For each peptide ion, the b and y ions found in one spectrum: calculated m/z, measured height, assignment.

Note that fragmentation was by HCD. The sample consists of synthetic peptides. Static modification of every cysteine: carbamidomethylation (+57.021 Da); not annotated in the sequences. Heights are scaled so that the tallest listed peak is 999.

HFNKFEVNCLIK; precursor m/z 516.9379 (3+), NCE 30
147.113 999 y1
260.197 360 y2
264.140 30 b4^2+
285.135 609 b2
324.181 250 y5^2+
337.674 440 b5^2+
373.281 80 y3
399.178 180 b3
402.195 350 b6^2+
438.236 180 y7^2+
451.730 160 b7^2+
508.751 270 b8^2+
527.273 320 b4
533.312 180 y4
575.818 120 y9^2+
588.766 609 b9^2+
632.840 240 y10^2+
645.308 300 b10^2+
647.354 729 y5
674.341 40 b5
701.850 50 b11^2+
706.374 480 y11^2+
746.423 849 y6
803.383 150 b6
875.466 799 y7
902.452 100 b7
1022.534 320 y8
1150.629 40 y9

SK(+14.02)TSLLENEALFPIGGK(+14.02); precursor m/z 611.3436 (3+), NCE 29
161.128 20 y1
230.150 40 b2
243.158 200 y5^2+
275.171 140 y3
316.692 140 y6^2+
388.255 90 y4
485.308 999 y5
508.767 180 b9^2+
530.295 40 y10^2+
531.314 110 b5
544.285 80 b10^2+
632.377 919 y6
644.398 220 b6
745.461 619 y7
773.440 200 b7
816.498 420 y8
887.483 100 b8
945.540 90 y9
1016.526 80 b9
1059.583 30 y10
1087.563 210 b10
1200.647 80 b11

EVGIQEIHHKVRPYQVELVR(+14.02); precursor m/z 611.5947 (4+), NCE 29
189.135 20 y1
229.118 60 b2
286.140 20 b3
401.287 20 y3
513.304 50 y12^3+
530.330 20 y4
558.990 90 y13^3+
587.341 20 y9^2+
596.685 90 y14^3+
636.875 40 y10^2+
639.699 200 y15^3+
682.385 719 y16^3+
700.922 70 y11^2+
720.080 80 y17^3+
739.087 999 y18^3+
769.452 130 y12^2+
772.110 30 y19^3+
837.981 90 y13^2+
894.523 30 y14^2+
959.044 30 y15^2+
1023.074 20 y16^2+

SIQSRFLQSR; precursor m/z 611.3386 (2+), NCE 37
175.119 999 y1
201.123 605 b2
262.151 379 y2
329.182 242 b3
390.210 454 y3
403.735 45 y6^2+
447.251 197 y7^2+
503.294 409 y4
511.281 182 y8^2+
572.315 348 b5
650.362 711 y5
719.383 212 b6
832.468 424 b7
960.526 515 b8
1047.558 212 b9

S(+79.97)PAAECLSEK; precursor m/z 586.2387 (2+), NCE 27
147.113 50 y1
265.058 70 b2
276.155 30 y2
336.096 140 b3
363.187 80 y3
407.133 30 b4
418.695 10 y7^2+
454.213 10 y8^2+
476.271 30 y4
502.740 330 y9^2+
536.175 10 b5
636.302 120 y5
765.345 240 y6
836.382 999 y7
907.419 200 y8
1004.472 30 y9

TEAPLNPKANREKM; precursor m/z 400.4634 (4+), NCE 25
150.058 30 y1
231.098 200 b2
302.135 20 b3
325.180 90 y8^3+
374.692 10 y6^2+
400.889 50 y10^3+
433.240 999 y11^3+
438.740 30 y7^2+
456.919 450 y12^3+
487.266 210 y8^2+
544.287 180 y9^2+
600.830 250 y10^2+
649.356 340 y11^2+
684.874 20 y12^2+
748.377 30 y6
973.525 20 y8

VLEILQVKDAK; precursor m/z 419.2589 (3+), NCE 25
147.113 90 y1
213.160 390 b2
218.150 719 y2
333.177 70 y3
342.202 50 b3
344.703 30 y6^2+
401.245 220 y7^2+
455.286 10 b4
457.787 290 y8^2+
461.272 90 y4
522.308 999 y9^2+
560.340 140 y5
578.850 649 y10^2+
688.399 150 y6
801.483 220 y7
914.567 60 y8

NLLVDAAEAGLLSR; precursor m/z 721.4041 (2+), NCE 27
175.119 30 y1
228.134 629 b2
262.151 90 y2
341.218 999 b3
375.235 90 y3
440.287 160 b4
488.319 50 y4
545.341 220 y5
551.299 10 y11^2+
555.314 40 b5
607.841 30 y12^2+
616.378 210 y6
626.351 50 b6
697.388 30 b7
745.420 270 y7
816.457 330 y8
826.430 30 b8
887.495 260 y9
897.468 20 b9
954.489 10 b10
1002.521 989 y10
1067.573 10 b11
1101.590 869 y11
1214.674 370 y12

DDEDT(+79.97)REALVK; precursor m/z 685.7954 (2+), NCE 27
147.113 829 y1
246.181 490 y2
359.265 150 y3
430.302 260 y4
448.734 80 y7^2+
471.148 70 b7^2+
506.247 80 y8^2+
506.666 90 b8^2+
559.345 70 y5
563.208 150 b9^2+
570.768 330 y9^2+
628.282 919 y10^2+
715.446 220 y6
941.288 240 b7
1012.326 529 b8
1125.410 999 b9
1224.478 849 b10

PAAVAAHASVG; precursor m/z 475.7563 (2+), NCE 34
169.097 999 b2
175.108 120 y2
240.134 679 b3
309.672 679 b7^2+
339.203 160 b4
345.190 370 b8^2+
388.706 609 b9^2+
410.240 90 b5
470.236 320 y5
481.277 210 b6
541.273 100 y6
612.310 240 y7
618.336 190 b7
689.373 200 b8
711.378 130 y8
782.416 330 y9
853.453 350 y10

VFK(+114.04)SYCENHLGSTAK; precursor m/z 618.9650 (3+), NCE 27
147.113 80 y1
218.150 40 y2
247.144 130 b2
414.222 40 y8^2+
463.251 130 y5
489.282 200 b3
558.759 110 y10^2+
576.335 100 y6
640.280 220 b9^2+
683.806 909 y12^2+
696.822 30 b10^2+
713.394 50 y7
804.875 999 y13^2+
827.437 30 y8
878.410 300 y14^2+
956.480 40 y9
1028.451 30 b7
1116.510 70 y10
1279.552 40 b9
1366.606 50 y12